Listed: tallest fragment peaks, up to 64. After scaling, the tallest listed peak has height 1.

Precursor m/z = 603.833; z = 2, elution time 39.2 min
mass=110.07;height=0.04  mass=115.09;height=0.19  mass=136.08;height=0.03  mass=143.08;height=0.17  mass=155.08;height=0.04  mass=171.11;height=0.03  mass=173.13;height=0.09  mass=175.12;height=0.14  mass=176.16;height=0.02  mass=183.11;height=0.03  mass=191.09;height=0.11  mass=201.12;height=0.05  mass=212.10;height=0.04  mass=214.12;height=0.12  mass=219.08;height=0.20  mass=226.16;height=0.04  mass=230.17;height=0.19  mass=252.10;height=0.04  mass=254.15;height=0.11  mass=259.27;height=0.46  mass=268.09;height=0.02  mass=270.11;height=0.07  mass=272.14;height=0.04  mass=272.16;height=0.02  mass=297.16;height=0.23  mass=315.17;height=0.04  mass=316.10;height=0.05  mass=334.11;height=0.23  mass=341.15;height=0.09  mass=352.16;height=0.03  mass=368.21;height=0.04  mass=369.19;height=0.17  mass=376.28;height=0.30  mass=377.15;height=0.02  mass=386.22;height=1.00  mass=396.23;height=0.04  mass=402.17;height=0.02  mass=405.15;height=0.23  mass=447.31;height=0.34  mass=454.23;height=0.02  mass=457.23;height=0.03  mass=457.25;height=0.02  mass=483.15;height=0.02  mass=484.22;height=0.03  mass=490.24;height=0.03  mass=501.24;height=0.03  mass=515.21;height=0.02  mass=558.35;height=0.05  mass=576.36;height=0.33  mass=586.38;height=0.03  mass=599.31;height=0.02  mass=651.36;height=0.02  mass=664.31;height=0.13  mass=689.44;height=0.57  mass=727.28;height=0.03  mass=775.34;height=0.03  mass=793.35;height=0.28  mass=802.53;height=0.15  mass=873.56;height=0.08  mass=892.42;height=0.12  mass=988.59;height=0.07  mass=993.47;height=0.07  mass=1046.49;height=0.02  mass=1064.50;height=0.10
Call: M[+15.9949]ADAILEAK[+229.1629]
Estimated confidence: near certain, 99%
Mods: oxidation on M1 and a TMT 6/10/11-plex tag on K9
Elemental formula: C49[13C]4H92N11[15N]O17S
Calculated monoisotopic mass: 1205.6529 Da
Organism: Bacillus subtilis
Measured neutral mass: 1205.651 Da
Fragment matches:
376.28: y1
447.31: y2
576.36: y3
689.44: y4
802.53: y5
873.56: y6
988.59: y7
219.08: b2
334.11: b3
405.15: b4
558.35: y3-H2O
155.08: b2-CH4SO
270.11: b3-CH4SO
316.10: b3-H2O
341.15: b4-CH4SO
454.23: b5-CH4SO
191.09: a2
377.15: a4
230.17: tag ion

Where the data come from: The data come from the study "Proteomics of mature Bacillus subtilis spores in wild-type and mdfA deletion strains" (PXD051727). Sample species: Bacillus subtilis PY79. Sample conditions: strain: PY79; material: mature spores; extract: high pH reversed-phase peptide fraction; fraction: 1. Proteins were subjected to digestion with trypsin. Spectra were acquired on Orbitrap Fusion.